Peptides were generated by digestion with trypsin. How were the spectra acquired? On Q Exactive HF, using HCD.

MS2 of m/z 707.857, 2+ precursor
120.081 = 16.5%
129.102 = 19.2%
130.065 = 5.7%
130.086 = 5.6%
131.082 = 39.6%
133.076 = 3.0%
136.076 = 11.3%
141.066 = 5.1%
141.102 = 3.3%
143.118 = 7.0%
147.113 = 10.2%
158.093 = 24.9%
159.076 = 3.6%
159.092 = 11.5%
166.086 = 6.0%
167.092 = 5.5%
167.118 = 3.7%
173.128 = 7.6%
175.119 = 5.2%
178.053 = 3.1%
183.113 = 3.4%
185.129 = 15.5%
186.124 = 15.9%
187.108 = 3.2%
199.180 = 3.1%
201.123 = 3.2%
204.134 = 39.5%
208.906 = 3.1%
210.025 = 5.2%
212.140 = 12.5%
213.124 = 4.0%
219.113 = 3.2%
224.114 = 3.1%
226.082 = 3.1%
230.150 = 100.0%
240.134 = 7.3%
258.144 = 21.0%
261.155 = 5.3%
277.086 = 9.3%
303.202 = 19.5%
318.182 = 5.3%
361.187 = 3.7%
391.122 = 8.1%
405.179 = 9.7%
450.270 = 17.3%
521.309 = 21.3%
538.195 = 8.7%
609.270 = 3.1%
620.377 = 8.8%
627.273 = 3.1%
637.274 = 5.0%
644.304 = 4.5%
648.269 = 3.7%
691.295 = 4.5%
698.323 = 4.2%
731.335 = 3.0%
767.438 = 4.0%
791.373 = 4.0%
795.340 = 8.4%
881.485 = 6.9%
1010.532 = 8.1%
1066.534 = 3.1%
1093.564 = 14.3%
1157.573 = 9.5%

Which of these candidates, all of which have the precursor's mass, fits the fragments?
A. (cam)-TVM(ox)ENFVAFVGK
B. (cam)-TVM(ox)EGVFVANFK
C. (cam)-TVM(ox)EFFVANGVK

Answer A: (cam)-TVM(ox)ENFVAFVGK. Matches among the b and y ions: 15 for A, 7 for B and 8 for C.

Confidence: 0.90
Ions assigned: immonium F = 120.081 | y1-H2O = 129.102 | y1-NH3 = 130.086 | a1 = 131.082 | y1 = 147.113 | b1 = 159.076 | y2-H2O = 186.124 | y2-NH3 = 187.108 | y2 = 204.134 | internal AF = 219.113 | a2 = 230.150 | b2-H2O = 240.134 | b2 = 258.144 | internal M(ox)E = 277.086 | y3 = 303.202 | internal FVA = 318.182 | internal NFV = 361.187 | b3 = 405.179 | y4 = 450.270 | y5 = 521.309 | internal M(ox)ENF = 538.195 | y6 = 620.377 | b5 = 648.269 | b6-CH4SO = 731.335 | y7 = 767.438 | b6 = 795.340 | y8 = 881.485 | y9 = 1010.532 | y10-CH4SO = 1093.564 | y10 = 1157.573